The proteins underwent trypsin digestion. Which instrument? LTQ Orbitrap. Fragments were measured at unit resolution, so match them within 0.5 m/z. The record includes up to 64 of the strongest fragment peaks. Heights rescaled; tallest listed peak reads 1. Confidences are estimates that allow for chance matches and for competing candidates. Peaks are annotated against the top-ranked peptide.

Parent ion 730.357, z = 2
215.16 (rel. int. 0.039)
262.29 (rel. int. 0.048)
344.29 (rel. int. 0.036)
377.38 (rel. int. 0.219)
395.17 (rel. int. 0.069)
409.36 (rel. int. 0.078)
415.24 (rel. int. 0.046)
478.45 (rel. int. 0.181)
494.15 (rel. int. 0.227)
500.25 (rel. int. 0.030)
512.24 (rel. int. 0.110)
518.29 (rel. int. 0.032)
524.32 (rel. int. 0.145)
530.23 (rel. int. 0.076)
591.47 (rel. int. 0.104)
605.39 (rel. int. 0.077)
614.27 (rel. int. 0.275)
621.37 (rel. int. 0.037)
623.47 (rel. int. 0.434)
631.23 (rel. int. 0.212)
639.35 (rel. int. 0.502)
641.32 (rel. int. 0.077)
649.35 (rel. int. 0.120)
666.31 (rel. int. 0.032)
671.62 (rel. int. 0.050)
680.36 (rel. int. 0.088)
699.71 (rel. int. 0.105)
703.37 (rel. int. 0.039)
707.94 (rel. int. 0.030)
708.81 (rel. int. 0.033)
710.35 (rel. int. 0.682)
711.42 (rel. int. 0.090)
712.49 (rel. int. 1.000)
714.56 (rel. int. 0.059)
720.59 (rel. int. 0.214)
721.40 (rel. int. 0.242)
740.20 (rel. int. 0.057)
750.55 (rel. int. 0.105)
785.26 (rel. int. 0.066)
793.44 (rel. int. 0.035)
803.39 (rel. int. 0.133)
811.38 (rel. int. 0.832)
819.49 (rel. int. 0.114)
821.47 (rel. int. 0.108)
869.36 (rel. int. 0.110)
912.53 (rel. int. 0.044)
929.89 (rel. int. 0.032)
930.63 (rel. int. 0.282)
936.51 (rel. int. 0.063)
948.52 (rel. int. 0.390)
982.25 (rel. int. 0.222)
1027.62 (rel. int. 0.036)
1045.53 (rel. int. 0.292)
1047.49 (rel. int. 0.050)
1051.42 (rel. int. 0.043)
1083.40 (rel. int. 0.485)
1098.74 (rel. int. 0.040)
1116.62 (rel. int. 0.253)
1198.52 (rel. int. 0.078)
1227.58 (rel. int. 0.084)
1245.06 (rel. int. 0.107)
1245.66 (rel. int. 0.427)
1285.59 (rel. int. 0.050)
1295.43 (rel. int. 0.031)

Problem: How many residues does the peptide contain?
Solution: Residues: 13.

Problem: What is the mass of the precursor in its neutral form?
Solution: Mass (neutral) 1458.699 Da, computed as (m/z − 1.00728) × 2.

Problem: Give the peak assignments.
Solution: 623.47: y11++, 1245.66: y11, 1045.53: y9 or b10, 930.63: y8, 1116.62: y10, 721.40: precursor-H2O++, 512.24: b5-H2O or y4-H2O, 1227.58: y11-H2O, 409.36: y7++, 1098.74: y10-H2O, 215.16: b2, 344.29: b3

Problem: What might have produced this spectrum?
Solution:
* TIEADLTADDFSR[Label:13C(6)]	95%